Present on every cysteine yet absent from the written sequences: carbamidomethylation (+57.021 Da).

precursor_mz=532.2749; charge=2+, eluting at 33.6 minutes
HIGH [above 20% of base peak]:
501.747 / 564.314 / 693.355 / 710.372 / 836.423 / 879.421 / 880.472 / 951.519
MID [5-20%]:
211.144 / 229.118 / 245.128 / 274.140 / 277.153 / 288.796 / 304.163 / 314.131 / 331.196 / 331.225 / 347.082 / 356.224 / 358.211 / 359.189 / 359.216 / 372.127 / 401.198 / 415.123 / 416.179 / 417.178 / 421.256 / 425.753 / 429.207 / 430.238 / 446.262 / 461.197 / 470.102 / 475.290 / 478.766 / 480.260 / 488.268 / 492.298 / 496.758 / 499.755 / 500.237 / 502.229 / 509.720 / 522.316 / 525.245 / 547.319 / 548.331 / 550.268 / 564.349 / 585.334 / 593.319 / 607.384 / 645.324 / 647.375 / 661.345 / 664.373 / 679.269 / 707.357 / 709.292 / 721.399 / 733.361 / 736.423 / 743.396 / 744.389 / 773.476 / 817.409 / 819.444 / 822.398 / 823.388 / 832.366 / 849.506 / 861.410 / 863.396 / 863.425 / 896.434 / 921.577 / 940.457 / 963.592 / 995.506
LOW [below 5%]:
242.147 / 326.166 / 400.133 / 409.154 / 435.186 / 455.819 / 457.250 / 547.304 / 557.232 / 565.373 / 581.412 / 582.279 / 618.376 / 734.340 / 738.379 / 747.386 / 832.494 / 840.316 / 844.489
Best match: ALGEEFLER
Reliability: 50%
Could also be: ALGEEFIER (confidence 50%)
Precursor neutral mass: 1062.535 Da
Fragment assignments for the leading candidate: 242.147 -> b3; 304.163 -> y2; 496.758 -> y8 2+; 500.237 -> b5; 564.314 -> y4; 693.355 -> y5; 822.398 -> y6; 861.410 -> y7-H2O; 879.421 -> y7
Another precursor seems to contribute: DLDGTAAVFR (2+), giving 229.118 -> b2; 421.256 -> y3; 664.373 -> y6; 721.399 -> y7; 836.423 -> y8

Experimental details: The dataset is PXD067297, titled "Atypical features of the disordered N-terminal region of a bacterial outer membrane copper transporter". The sample under study is from Caulobacter vibrioides NA1000. Sample details: strain: NA1000; medium: PYE. Digestion enzyme: trypsin. The measurements were made on timsTOF Pro.